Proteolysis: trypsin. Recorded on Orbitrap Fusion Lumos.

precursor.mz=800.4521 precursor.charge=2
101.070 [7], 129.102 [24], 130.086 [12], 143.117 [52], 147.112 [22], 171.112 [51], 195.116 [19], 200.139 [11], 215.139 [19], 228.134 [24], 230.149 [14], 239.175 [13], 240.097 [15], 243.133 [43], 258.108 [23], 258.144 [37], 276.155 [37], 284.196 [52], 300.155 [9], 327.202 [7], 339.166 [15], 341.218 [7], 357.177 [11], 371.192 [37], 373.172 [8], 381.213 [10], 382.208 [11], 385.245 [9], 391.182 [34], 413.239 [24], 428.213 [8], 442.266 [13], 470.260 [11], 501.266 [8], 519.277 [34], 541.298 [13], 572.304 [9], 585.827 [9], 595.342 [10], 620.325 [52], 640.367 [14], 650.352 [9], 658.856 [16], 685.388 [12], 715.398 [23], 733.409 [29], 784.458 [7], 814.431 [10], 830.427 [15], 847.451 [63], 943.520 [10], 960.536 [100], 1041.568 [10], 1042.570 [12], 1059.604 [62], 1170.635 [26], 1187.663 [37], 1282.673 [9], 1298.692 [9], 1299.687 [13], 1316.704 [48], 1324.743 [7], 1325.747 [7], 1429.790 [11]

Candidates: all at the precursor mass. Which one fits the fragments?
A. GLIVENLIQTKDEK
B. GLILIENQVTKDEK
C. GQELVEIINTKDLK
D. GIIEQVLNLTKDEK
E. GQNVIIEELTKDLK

D

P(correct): 0.99
Peak labels: immonium Q (101.070) | y1-H2O (129.102) | y1-NH3 (130.086) | a2 (143.117) | y1 (147.112) | b2 (171.112) | int. QV-CO (200.139) | int. LT (215.139) | int. QV (228.134) | int. TK (230.149) | int. EQ-H2O (240.097) | int. IE (243.133) | int. EQ (258.108) | y2-H2O (258.144) | y2 (276.155) | b3 (284.196) | int. VLN (327.202) | int. EQV-H2O (339.166) | int. QVL (341.218) | int. EQV (357.177) | int. IEQ (371.192) | y3-H2O (373.172) | a4 (385.245) | y3 (391.182) | b4 (413.239) | int. LNLT (442.266) | int. IEQV (470.260) | y4-H2O (501.266) | y4 (519.277) | b5 (541.298) | y10-NH3 2+ (585.827) | y5 (620.325) | b6 (640.367) | y11 2+ (658.856) | y12 2+ (715.398) | y6 (733.409) | y7-NH3 (830.427) | y7 (847.451) | y8 (960.536) | y9-NH3 (1042.570) | y9 (1059.604) | y10-NH3 (1170.635) | y10 (1187.663) | y11-H2O (1298.692) | y11-NH3 (1299.687) | y11 (1316.704) | b12 (1324.743) | b12 13C (1325.747) | y12 (1429.790)